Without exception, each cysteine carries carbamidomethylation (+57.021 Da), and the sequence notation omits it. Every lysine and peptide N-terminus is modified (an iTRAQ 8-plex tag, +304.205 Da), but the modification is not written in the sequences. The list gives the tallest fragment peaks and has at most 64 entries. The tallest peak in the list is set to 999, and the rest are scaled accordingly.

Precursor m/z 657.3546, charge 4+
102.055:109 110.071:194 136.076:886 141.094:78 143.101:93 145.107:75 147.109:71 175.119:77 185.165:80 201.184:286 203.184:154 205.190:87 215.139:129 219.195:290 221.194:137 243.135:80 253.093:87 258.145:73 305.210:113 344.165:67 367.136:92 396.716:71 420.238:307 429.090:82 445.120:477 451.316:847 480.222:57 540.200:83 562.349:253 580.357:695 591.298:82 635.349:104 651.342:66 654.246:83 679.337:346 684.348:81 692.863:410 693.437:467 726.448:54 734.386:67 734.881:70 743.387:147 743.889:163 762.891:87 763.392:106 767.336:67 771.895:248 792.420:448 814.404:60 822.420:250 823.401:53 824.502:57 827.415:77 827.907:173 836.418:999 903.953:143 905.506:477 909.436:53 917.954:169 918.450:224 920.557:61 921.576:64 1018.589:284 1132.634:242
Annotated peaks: 451.316 -> y1 +K | 580.357 -> y2 +E | 693.437 -> y3 +L | 420.238 -> b1 +D | 679.337 -> b3 +CV | 792.420 -> b4 +L | 905.506 -> b5 +I | 1018.589 -> b6 +I | 1132.634 -> b7 +N | 635.349 -> b8++ +H | 692.863 -> b9++ +D | 743.387 -> b10++ +T | 771.895 -> b11++ +G | 836.418 -> b12++ +E | 917.954 -> b13++ +Y | 562.349 -> y2-H2O | 684.348 -> b9-NH3++ | 734.386 -> b10-H2O++ | 762.891 -> b11-H2O++ | 763.392 -> b11-NH3++ | 827.415 -> b12-H2O++ | 827.907 -> b12-NH3++ | 909.436 -> b13-NH3++ | 651.342 -> a3 | 215.139 -> int(LE-CO) | 243.135 -> int(LE) | 253.093 -> int(HD) | 367.136 -> int(NHD) | 480.222 -> int(INHD) | 102.055 -> imm. E | 110.071 -> imm. H | 136.076 -> imm. Y | 305.210 -> tag ion | 734.881 -> b10-H2O++ 13C | 743.889 -> b10++ 13C | 918.450 -> b13++ 13C
Candidate sequences:
* DCVLIINHDTGEYVLEK (99%)
Elemental formula: C102[13C]14H188N28[15N]2O36S
Mass error: -1.5 ppm
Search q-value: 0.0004
From protein: ELL associated factor 1 (Predicted) (Eaf1, A6KFY7)
Residues: 171-187
Order not shown by the fragments: C2-V3

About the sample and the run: Sample from Rattus rattus. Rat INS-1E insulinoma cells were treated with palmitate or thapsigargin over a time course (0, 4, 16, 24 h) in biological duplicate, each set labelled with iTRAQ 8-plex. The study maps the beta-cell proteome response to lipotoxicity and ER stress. Digest: trypsin. Data were collected with HCD fragmentation on LTQ Orbitrap Velos.